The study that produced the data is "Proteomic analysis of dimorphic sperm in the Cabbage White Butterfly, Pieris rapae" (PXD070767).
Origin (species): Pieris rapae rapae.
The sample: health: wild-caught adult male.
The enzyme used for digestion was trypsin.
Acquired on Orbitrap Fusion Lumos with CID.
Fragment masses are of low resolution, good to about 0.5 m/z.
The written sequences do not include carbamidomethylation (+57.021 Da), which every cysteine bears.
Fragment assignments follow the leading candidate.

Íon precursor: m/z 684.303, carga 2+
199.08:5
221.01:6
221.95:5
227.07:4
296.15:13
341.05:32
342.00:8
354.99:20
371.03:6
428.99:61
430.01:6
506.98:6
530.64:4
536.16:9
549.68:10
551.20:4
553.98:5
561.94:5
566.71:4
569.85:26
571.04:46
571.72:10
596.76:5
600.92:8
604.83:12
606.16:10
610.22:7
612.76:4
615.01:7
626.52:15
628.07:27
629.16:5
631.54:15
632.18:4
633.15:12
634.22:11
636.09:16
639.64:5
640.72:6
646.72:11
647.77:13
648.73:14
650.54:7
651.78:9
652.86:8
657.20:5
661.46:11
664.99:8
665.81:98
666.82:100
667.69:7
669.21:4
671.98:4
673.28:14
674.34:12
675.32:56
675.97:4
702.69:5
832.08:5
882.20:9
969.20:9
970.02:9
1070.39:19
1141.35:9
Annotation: [(536.16, "y5"), (882.20, "y8 +CDA"), (969.20, "y9 +S"), (1070.39, "y10 +T"), (1141.35, "y11 +A"), (571.04, "y11++"), (227.07, "b2 +IL"), (199.08, "a2"), (628.07, "y12++ or b6-H2O"), (675.32, "parent-H2O++")]
Proposed peptides: {"ILATSCDASCGGR": "99%"}
Mods: only the fixed ones; Elemental formula: C52H90N18O21S2; Intensity explained: 21%; Bond coverage: 5 of 12; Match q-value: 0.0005